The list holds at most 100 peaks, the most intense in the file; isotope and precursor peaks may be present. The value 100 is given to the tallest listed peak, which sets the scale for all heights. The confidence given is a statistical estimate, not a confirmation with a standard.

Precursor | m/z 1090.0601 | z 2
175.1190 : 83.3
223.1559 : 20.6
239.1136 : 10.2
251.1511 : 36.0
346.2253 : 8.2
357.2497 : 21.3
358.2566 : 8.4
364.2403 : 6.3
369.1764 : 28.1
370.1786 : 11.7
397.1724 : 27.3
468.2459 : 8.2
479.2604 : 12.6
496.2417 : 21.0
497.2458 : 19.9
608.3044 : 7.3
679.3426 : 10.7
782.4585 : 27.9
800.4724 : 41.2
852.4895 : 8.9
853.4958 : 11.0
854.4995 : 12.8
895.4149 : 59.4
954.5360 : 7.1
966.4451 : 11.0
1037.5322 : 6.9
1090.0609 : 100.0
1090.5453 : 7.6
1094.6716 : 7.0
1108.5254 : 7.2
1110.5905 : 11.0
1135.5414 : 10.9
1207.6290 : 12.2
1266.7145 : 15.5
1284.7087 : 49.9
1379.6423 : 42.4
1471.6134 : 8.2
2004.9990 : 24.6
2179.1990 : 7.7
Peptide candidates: {"HLIDEATDAAAVGDLAGLRDR": "99%"}
Modified residues: none | Molecular formula: C91H151N29O33 | Calculated mass: 2178.1029 Da | Precursor error: +1.3 ppm | Intensity explained: 65% | Backbone bonds with an ion: 9 of 20 | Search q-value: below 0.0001 | Measured neutral mass: 2178.106 Da | Order not shown by the fragments: H1-L2, I3-D4, T7-D8, V12-D14, L15-D20
Fragment ions: 175.1190 y1+, 223.1559 a2+, 251.1511 b2+, 346.2253 b3-H2O+, 479.2604 b4+, 608.3044 b5+, 679.3426 b6+, 782.4585 y7-H2O+, 800.4724 y7+, 895.4149 b8+, 966.4451 b9+, 1090.0609 p++, 1108.5254 b11+, 1284.7087 y13+, 1379.6423 b14+, 2004.9990 b20+

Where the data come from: Organism: Microbacterium sp. Sample conditions: strain: HG3. The peptides come from proteins digested with trypsin. Mass spectrometer: Q Exactive HF.